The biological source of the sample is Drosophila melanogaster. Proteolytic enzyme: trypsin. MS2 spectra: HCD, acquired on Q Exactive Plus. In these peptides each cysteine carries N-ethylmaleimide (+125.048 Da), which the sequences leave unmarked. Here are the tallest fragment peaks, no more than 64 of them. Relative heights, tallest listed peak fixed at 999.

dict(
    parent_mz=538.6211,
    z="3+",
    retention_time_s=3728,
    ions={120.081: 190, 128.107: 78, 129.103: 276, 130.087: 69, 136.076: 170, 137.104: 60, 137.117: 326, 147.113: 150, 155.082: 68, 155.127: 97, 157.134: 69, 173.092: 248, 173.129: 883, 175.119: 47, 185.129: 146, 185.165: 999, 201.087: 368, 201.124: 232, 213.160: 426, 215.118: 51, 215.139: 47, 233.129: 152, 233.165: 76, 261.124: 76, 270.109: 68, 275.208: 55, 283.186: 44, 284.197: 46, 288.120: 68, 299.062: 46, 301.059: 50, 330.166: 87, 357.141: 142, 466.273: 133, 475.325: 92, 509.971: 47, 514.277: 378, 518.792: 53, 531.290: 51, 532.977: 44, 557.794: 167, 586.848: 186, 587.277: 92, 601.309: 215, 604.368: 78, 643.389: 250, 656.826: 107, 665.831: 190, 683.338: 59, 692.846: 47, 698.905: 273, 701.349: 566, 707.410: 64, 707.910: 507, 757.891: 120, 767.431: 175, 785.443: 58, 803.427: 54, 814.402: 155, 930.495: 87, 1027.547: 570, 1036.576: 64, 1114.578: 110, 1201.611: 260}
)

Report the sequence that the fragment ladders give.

The neutral mass calculated from the precursor m/z 538.6211 and charge 3+ is 1612.841 Da.

y-ion series, C-terminus onward, starting at 19.018 (water plus a proton):
y1 147.113: +128.095 = K
y2 275.208: +128.095 = K
y4 475.325: +200.117 = a gap consistent with L/I + S, or T + V
y5 604.368: +129.043 = E
y6 767.431: +163.063 = Y
y7 930.495: +163.064 = Y
y8 1027.547: +97.052 = P
y9 1114.578: +87.031 = S
y10 1201.611: +87.033 = S
Remaining mass between the last y ion and MH+: 412.24 = unidentified residues

Start at 1.007 (a proton) and follow the b series from the N-terminus:
b2 213.160: +212.153 = a gap consistent with L/I + V
b3 284.197: +71.037 = A

b 284.197 plus y 1201.611 differs from the neutral mass plus two protons by 129.05 = E

Sequence with mass gaps: [212.153 Da]AESSPYYE[200.117 Da]KK.

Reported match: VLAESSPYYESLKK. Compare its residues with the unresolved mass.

VL weighs 212.152, for the gap of 212.153.
SL weighs 200.116, for the gap of 200.117.
The whole peptide comes to 1612.835 Da, against 1612.841 measured.

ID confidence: 99%
Fragment annotation:
147.113  y(1)
275.208  y(2)
475.325  y(4)
604.368  y(5)
767.431  y(6)
930.495  y(7)
1027.547  y(8)
514.277  y(8)^2
1114.578  y(9)
557.794  y(9)^2
1201.611  y(10)
601.309  y(10)^2
665.831  y(11)^2
701.349  y(12)^2
757.891  y(13)^2
213.160  b(2)
284.197  b(3)
129.103  y(1)-18
130.087  y(1)-17
656.826  y(11)-18^2
185.165  a(2)
157.134  internal LA-28
173.092  internal AE-28
173.129  internal SL-28
185.129  internal LA
201.087  internal AE
201.124  internal SL
233.129  internal PY-28
261.124  internal PY
270.109  internal AES-18
288.120  internal AES
330.166  internal ESL
136.076  Y immonium